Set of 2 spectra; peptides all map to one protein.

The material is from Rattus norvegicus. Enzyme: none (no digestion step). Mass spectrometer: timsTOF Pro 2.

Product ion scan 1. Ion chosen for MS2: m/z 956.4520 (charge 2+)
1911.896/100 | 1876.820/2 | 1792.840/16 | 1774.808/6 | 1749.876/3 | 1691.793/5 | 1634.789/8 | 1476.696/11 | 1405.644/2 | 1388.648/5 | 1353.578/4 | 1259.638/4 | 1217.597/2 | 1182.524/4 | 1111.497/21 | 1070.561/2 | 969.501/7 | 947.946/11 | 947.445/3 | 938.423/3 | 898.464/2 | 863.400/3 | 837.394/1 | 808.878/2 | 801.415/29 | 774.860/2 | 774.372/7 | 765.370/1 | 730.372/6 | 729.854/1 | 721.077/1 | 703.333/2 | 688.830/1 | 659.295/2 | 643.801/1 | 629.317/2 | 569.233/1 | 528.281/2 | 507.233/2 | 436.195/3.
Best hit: SVGRQTTAPATM(+15.99)STAASGTT, 99%
Identified fragments:
436.20	y5
507.23	y6
1111.50	y12
1182.52	y13
863.40	y18++
528.28	b5
629.32	b6
730.37	b7
801.42	b8
898.46	b9
969.50	b10
1070.56	b11
1217.60	b12
1405.64	b14
703.33	b14++
1476.70	b15
774.37	b16++
1634.79	b17
1691.79	b18
1792.84	b19
643.80	b13-H2O++
1388.65	b14-NH3
729.85	b15-H2O++
765.37	b16-H2O++
808.88	b17-H2O++
837.39	b18-H2O++
1774.81	b19-H2O
947.45	prec-H2O++
947.95	prec-NH3++
1911.90	prec

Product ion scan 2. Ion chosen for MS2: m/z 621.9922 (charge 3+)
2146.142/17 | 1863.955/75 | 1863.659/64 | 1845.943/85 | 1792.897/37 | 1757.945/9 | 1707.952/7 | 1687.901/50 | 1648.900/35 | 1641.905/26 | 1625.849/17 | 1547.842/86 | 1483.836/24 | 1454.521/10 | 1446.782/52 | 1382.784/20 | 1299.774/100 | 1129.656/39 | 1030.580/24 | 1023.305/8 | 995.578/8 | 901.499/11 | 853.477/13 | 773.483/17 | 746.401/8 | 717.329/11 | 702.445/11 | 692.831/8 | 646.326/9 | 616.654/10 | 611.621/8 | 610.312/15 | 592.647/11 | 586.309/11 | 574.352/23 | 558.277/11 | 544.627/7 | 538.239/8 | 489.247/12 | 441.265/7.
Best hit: ASGTTM(+15.99)GLVEQAKSLLNK, 99%
Identified fragments:
574.35	y5
702.45	y6
773.48	y7
1030.58	y9
1129.66	y10
1299.77	y12
1446.78	y13
1547.84	y14
1648.90	y15
853.48	y16++
1792.90	y17
1382.78	y13-CH4SO
1483.84	y14-CH4SO
1641.91	y16-CH4SO
1687.90	y16-H2O
717.33	b8-H2O
1863.96	prec

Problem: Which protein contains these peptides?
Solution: Calcium/calmodulin-dependent protein kinase type II subunit beta (Camk2b, P08413).

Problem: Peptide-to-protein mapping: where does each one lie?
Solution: SVGRQTTAPATMSTAASGTT (315-334), ASGTTMGLVEQAKSLLNK (330-347).

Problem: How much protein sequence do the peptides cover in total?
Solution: 6% (33 of 542 residues).